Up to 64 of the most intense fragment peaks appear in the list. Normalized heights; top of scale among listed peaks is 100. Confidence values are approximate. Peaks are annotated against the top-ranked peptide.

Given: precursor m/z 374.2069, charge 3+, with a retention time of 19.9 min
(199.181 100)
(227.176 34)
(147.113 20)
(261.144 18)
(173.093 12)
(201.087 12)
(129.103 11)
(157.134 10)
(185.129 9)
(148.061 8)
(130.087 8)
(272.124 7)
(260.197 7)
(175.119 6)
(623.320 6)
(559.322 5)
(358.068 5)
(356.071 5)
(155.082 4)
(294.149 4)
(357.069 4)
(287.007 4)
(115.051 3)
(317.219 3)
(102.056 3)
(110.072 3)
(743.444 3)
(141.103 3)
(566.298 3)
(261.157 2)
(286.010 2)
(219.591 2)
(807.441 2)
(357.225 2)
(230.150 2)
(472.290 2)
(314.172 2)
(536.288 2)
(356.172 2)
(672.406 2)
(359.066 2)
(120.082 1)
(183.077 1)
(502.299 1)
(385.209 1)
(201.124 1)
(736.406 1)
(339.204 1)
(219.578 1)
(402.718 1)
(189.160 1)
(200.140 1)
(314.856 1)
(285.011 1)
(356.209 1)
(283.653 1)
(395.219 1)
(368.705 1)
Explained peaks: 147.113 is y1, 294.149 is y2, 536.288 is y3, 623.320 is y4, 736.406 is y5, 368.705 is y5^2, 807.441 is y6, 185.129 is b2, 314.172 is b3, 385.209 is b4, 129.103 is y1-H2O, 130.087 is y1-NH3, 230.150 is y2-CH4SO, 472.290 is y3-CH4SO, 559.322 is y4-CH4SO, 672.406 is y5-CH4SO, 743.444 is y6-CH4SO, 395.219 is y6-H2O^2, 157.134 is a2, 102.056 is immonium E
Shortlist:
#1 IAEALSK[GG]M[Oxidation]K (prob. 99%)
Molecular formula: C47H85N13O16S; Bond coverage: 7 of 8; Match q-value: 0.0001; Protein: DNA replication licensing factor MCM5 (MCM5, P33992); Residues: 619-627; Measured neutral mass: 1119.599 Da; Residues the ladder does not order: I1-A2

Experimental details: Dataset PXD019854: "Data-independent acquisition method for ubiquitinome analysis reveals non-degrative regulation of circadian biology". In terms of species, the sample is from Homo sapiens. Conditions of this sample: strain: U2OS; material: cells; treatment: MG132 (proteasome inhibitor); dose: 10 µM; time: 4 h; medium: DMEM with 10% fetal bovine serum; extract: diGly (K-ε-GG) antibody enrichment; fraction: pool P1. Protease: trypsin. Fragmentation by HCD; spectra measured on Q Exactive.